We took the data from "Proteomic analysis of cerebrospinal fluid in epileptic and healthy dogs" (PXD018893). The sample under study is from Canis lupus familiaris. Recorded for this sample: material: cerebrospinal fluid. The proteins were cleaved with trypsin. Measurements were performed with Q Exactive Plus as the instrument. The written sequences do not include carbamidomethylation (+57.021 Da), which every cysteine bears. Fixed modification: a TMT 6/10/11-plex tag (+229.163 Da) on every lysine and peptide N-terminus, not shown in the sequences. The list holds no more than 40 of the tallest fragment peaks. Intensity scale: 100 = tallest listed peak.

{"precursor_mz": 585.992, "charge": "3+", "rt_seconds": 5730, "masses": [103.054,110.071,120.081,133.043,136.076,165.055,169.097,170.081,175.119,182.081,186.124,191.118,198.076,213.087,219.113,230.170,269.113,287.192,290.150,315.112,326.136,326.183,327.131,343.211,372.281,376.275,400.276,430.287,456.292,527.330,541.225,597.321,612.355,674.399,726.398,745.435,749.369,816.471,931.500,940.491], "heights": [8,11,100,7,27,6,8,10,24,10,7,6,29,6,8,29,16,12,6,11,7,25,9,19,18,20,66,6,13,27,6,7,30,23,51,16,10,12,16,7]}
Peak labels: 175.119 [y1 +R], 343.211 [y3 +PA], 456.292 [y4 +L], 527.330 [y5 +A], 674.399 [y6 +F], 745.435 [y7 +A], 816.471 [y8 +A], 931.500 [y9 +D], 287.192 [b1 +G], 400.276 [b2 +I], 612.355 [b4 +PD], 726.398 [b5 +N], 940.491 [b7 +VD], 326.183 [y3-NH3], 372.281 [a2], 169.097 [int PA], 191.118 [int AF-CO], 213.087 [int PD], 219.113 [int AF], 290.150 [int AAF], 327.131 [int PDN], 541.225 [int PDNVD], 120.081 [imm F], 230.170 [cleaved tag]
Top hit: GIPDNVDAAFALPAR, 99%
Chemical formula: C76[13C]4H127N20[15N]O23
Calculated mass: 1754.9518 Da
Neutral mass: 1754.954 Da
Residues whose order the peaks leave open: P3-D4, P13-A14